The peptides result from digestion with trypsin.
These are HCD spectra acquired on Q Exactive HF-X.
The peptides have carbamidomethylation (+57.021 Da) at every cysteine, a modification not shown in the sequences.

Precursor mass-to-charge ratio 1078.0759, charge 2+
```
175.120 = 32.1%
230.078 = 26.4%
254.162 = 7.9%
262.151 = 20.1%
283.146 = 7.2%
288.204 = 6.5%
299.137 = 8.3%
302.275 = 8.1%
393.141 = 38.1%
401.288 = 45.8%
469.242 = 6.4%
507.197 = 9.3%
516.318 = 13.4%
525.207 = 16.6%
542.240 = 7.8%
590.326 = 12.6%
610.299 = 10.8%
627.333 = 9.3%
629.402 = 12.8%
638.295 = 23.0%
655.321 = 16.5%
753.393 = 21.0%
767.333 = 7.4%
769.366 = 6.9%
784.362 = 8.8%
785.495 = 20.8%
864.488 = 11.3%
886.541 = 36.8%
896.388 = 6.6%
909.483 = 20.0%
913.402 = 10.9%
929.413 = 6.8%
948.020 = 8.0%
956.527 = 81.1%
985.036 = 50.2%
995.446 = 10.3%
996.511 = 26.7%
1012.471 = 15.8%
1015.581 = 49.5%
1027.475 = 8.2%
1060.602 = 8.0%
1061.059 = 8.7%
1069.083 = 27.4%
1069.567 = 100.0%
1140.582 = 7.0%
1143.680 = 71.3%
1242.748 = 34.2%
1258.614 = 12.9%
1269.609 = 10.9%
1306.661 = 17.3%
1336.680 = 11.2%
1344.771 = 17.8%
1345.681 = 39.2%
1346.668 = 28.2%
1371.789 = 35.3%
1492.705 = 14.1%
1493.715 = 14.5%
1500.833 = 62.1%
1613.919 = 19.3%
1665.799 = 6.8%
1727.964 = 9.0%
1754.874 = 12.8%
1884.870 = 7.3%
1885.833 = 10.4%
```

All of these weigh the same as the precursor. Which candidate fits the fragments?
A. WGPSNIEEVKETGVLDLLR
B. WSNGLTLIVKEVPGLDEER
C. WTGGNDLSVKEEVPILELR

Answer A: WGPSNIEEVKETGVLDLLR. Tally of matched b and y ions: 25 for A, 2 for B and 3 for C.

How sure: 99%
Annotated peaks:
precursor-17^2 1069.567
y17^2 956.527
y10 1143.680
y13 1500.833
y18^2 985.036
y9 1015.581
y3 401.288
y8 886.541
y12 1371.789
y11 1242.748
y1 175.120
precursor-18^2 1069.083
b6-17 638.295
y7 785.495
y14 1613.919
b5-17 525.207
b6 655.321
b9 1012.471
y4 516.318
y5 629.402
b16 1754.874
y15^2 864.488
b8 913.402
b11 1269.609
b9-17 995.446
y15 1727.964
b7 784.362
PSN internal 299.137
y17-17^2 948.020
b5 542.240
b7-17 767.333
b10 1140.582
b8-17 896.388
y2 288.204